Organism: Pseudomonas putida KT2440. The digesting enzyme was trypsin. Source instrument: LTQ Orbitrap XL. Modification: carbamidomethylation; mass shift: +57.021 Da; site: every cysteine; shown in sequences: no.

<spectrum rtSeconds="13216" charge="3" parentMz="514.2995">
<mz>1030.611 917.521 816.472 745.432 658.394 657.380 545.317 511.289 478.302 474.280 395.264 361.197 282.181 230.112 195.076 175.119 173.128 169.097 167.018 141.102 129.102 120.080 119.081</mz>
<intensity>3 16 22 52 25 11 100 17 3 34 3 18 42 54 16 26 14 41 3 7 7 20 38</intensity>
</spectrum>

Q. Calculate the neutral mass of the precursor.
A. 1539.877 Da, obtained as 3 × (m/z − 1.00728).

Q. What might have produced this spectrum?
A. TQPAILTASIALWR
Probability: 0.99

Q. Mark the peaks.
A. y1+ +R (175.119); y2+ +W (361.197); y3+ +L (474.280); y4+ +A (545.317); y5+ +I (658.394); y6+ +S (745.432); y7+ +A (816.472); y8+ +T (917.521); y9+ +L (1030.611); b2+ +TQ (230.112); b5+ +PAI (511.289); int(PA-CO) (141.102); int(PA) (169.097); int(PAI) (282.181); int(PAIL) (395.264)

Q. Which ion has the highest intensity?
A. That's y4+ at m/z 545.317, in other words the last 4 residues (ALWR), charge 1+.

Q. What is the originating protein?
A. Malonyl CoA-acyl carrier protein transacylase (fabD, Q88LL7), residues 63 to 76.

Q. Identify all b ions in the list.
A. b2 and b5.

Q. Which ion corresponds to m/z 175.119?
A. The peak at m/z 175.119 is y1+: the last residue (R), charge 1+.